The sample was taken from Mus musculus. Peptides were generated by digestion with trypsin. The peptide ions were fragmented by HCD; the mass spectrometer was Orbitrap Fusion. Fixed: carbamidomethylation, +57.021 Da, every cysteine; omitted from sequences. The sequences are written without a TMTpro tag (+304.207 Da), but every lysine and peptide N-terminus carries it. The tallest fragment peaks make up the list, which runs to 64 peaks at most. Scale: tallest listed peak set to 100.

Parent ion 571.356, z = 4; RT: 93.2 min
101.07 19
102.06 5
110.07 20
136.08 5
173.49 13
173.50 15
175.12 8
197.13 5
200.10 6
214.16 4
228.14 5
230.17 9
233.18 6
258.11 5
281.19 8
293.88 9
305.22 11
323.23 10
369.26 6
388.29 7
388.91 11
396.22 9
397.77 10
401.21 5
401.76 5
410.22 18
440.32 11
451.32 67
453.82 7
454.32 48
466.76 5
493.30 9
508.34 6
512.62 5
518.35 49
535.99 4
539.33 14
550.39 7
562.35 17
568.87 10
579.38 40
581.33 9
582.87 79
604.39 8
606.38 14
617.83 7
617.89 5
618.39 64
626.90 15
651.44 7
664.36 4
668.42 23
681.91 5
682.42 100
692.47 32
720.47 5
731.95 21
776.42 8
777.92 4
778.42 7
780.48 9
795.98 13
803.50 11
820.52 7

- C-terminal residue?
  Lysine, symbol K.

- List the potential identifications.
  KGIQEAQVQLQK (prob. 0.99)

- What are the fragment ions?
  - 451.32: y1
- 579.38: y2
- 692.47: y3
- 820.52: y4
- 369.26: b1++
- 397.77: b2++
- 454.32: b3++
- 518.35: b4++
- 582.87: b5++
- 618.39: b6++
- 682.42: b7++
- 731.95: b8++
- 795.98: b9++
- 562.35: y2-NH3
- 803.50: y4-NH3
- 200.10: internal AQ
- 228.14: internal QV
- 258.11: internal QE
- 101.07: imm(Q)
- 102.06: imm(E)
- 305.22: tag ion

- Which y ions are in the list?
  y1, y2, y3 and y4.

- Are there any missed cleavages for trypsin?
  missed=1; after K1.